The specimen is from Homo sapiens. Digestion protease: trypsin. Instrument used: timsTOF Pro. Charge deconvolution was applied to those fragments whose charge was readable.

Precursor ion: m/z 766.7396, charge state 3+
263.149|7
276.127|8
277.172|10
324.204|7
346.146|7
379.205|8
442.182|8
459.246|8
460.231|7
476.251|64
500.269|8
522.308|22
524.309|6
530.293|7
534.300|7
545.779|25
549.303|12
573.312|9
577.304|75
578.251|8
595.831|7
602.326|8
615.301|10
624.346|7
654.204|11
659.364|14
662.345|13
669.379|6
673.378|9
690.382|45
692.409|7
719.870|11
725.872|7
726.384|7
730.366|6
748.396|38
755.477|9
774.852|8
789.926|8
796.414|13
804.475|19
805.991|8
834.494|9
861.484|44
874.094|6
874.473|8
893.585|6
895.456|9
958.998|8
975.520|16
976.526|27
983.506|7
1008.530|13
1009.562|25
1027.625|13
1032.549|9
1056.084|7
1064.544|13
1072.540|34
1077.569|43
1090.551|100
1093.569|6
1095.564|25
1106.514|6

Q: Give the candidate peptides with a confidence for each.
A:
1) GITLHPELFSIDN(+0.98)GLLTPTMK | 99%

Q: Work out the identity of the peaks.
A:
1090.551: y10
577.304: y5
476.251: y4
690.382: y6
861.484: b8
1077.569: b10-18
748.396: b7
1072.540: y10-18
545.779: y10^2+
1095.564: b10
522.308: b5
975.520: y9
1064.544: y19^2+
796.414: b15-17^2+
662.345: b12^2+
719.870: b13^2+
379.205: y3
602.326: y11^2+
595.831: b11-18^2+